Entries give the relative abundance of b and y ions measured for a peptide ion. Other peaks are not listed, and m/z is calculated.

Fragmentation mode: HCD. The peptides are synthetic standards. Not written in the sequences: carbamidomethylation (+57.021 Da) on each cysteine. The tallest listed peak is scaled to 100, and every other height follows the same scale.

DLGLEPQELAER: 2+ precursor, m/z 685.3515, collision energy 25
175.1190 2 y1
229.1183 9 b2
286.1397 31 b3
304.1616 2 y2
375.1987 5 y3
399.2238 15 b4
421.7220 22 y7^2
486.2433 3 y8^2
488.2827 3 y4
528.2664 18 b5
542.7853 1 y9^2
571.2960 5 y10^2
617.3253 2 y5
627.8381 1 y11^2
745.3839 2 y6
753.3777 1 b7
842.4366 100 y7
882.4203 1 b8
971.4792 38 y8
995.5044 1 b9
1066.5415 1 b10
1084.5634 4 y9
1141.5848 14 y10
1195.5841 1 b11

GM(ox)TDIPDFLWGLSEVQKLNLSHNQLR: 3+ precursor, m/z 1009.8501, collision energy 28
175.1190 25 y1
205.0641 80 b2
288.2030 6 y2
306.1118 29 b3
421.1388 93 b4
530.3045 17 y4
534.2228 57 b5
667.3634 18 y5
754.3954 26 y6
833.4552 18 y14^2
867.4796 13 y7
893.3710 4 b8
918.5079 28 y16^2
981.5225 27 y8
1068.0896 11 y18^2
1094.6066 21 y9
1141.6239 18 y19^2
1199.1373 5 y20^2
1222.7015 12 y10
1247.6637 100 y21^2
1350.7600 14 y11
1361.7192 5 y23^2
1449.8285 9 y12

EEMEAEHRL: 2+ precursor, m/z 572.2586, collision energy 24
259.0925 63 b2
425.2619 35 y3
443.2160 100 y7^2
506.7113 54 b8^2
507.7373 44 y8^2
625.3416 79 y5
754.3842 75 y6

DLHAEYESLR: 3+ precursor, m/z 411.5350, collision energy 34
175.1190 64 y1
188.1212 3 y3^2
219.1108 1 b4^2
229.1183 3 b2
288.2030 21 y2
366.1772 36 b3
375.2350 100 y3
437.2143 24 b4
504.2776 39 y4
566.2569 45 b5
667.3409 5 y5
729.3203 8 b6
867.4207 1 y7

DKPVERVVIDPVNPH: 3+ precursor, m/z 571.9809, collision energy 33
156.0768 47 y1
244.1292 19 b2
253.1295 100 y2
282.1505 8 y5^2
339.6639 1 y6^2
363.2007 1 b6^2
367.1725 14 y3
396.2060 1 y7^2
412.7349 1 b7^2
440.2504 1 b4
462.2691 2 b8^2
466.2408 2 y4
518.8111 2 b9^2
563.2936 37 y5
573.3250 1 y10^2
576.3246 5 b10^2
624.8510 2 b11^2
637.8462 3 y11^2
674.3852 2 b12^2
678.3206 5 y6
687.3804 5 y12^2
731.4066 1 b13^2
735.9068 46 y13^2
791.4046 2 y7
824.4625 1 b7
923.5309 1 b8
989.5414 1 y9
1036.6150 1 b9
1151.6418 2 b10
1347.7631 1 b12

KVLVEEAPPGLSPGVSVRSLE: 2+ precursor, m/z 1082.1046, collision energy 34
148.0604 1 y1
228.1707 8 b2
341.2547 22 b3
440.3231 23 b4
504.2776 5 y4
567.3319 1 b11^2
569.3657 13 b5
603.3461 4 y5
649.3591 6 y13^2
690.3781 12 y6
697.8856 68 y14^2
733.4041 2 y15^2
769.4454 69 b7
789.4465 2 y7
846.4680 3 y8
866.4982 8 b8
908.5200 1 b18^2
943.5208 29 y9
1008.5781 1 b20^2
1020.5724 1 b10
1030.5527 23 y10
1133.6565 3 b11
1143.6368 4 y11
1200.6583 10 y12
1220.6885 4 b12
1297.7111 26 y13
1394.7638 100 y14
1465.8009 14 y15
1594.8435 2 y16

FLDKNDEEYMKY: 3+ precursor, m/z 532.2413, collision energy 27
182.0812 15 y1
261.1598 19 b2
302.6436 5 y4^2
310.1761 22 y2
367.1794 4 b6^2
376.1867 2 b3
431.7007 4 b7^2
441.2166 14 y3
496.2220 2 b8^2
504.2816 2 b4
577.7537 2 b9^2
604.2800 23 y4
610.2686 11 y9^2
618.3246 2 b5
667.7821 100 y10^2
724.3241 50 y11^2
733.3225 22 y5
862.3941 15 b7
977.3921 5 y7
991.4367 9 b8
1091.4351 9 y8
1154.5000 3 b9
1285.5405 2 b10

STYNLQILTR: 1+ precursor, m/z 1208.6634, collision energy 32
175.1190 100 y1
276.1666 17 y2
352.1503 11 b3
466.1932 63 b4
502.3347 29 y4
579.2773 78 b5
707.3359 58 b6
743.4774 23 y6
820.4199 44 b7
1020.5837 13 y8